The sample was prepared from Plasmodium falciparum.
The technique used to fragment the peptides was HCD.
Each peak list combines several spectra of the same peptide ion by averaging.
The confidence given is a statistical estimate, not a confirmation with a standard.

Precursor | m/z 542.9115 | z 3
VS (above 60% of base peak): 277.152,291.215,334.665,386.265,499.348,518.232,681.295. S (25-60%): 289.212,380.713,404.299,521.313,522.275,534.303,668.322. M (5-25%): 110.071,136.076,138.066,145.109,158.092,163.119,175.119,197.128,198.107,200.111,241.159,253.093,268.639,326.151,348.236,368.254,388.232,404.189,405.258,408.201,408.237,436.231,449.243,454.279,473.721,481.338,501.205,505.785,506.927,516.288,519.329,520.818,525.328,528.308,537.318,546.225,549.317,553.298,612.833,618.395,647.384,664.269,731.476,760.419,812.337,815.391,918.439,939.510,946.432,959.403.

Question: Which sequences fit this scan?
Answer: [iTRAQ4plex]-RHDDFMYNNDR (almost certain)

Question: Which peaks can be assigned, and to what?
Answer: 175.119 y1+, 404.189 y3+, 518.232 y4+, 681.295 y5+, 812.337 y6+, 959.403 y7+, 553.298 b3+, 277.152 b3++, 668.322 b4+, 334.665 b4++, 815.391 b5+, 408.201 b5++, 946.432 b6+, 473.721 b6++, 158.092 y1-NH3+, 501.205 y4-NH3+, 664.269 y5-NH3+, 268.639 b3-NH3++, 326.151 b4-NH3++, 918.439 a6+, 253.093 int(HD), 110.071 Imm-H, 136.076 Imm-Y, 145.109 whole tag

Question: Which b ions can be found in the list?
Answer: b3, b4, b5 and b6.

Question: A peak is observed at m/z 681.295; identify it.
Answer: m/z 681.295 represents y5+, namely the last 5 residues (YNNDR), charge 1+.

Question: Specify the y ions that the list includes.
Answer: y1, y3, y4, y5, y6 and y7.